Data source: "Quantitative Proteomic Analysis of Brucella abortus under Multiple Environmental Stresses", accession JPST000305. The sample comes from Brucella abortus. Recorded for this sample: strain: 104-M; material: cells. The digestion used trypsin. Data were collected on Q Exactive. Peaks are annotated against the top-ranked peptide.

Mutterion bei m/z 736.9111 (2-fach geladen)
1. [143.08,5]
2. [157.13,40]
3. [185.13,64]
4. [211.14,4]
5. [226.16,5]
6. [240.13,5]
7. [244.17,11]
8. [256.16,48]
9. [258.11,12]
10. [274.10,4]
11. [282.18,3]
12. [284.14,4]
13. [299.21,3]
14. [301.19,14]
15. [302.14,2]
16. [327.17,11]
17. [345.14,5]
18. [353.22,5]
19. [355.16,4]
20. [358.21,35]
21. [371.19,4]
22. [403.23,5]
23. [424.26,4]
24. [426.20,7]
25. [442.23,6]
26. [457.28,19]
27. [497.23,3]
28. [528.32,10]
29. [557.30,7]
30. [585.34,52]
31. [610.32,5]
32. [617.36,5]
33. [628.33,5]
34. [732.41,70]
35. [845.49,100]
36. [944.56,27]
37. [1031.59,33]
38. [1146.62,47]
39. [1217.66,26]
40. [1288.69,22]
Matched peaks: 143.08 internal AA, 157.13 a2, 185.13 b2, 226.16 y2-18, 244.17 y2, 256.16 b3, 258.11 internal AAD, 274.10 internal ADS, 301.19 y3, 302.14 internal DSV, 345.14 internal AADS, 358.21 y4, 371.19 internal LAAD, 442.23 b5, 457.28 y5, 528.32 y6, 585.34 y7, 610.32 b7-18, 628.33 b7, 732.41 y8, 845.49 y9, 944.56 y10, 1031.59 y11, 1146.62 y12, 1217.66 y13, 1288.69 y14
Putative peptide: ALAADSVLFGAVGGPK, 99%
PTMs: none | Precursor error: +2.8 ppm | Explained intensity: 91% | Backbone bonds with an ion: 13 of 15 | Taxon: Brucella abortus | Observed mass: 1471.808 Da | Order not shown by the fragments: A1-L2, P15-K16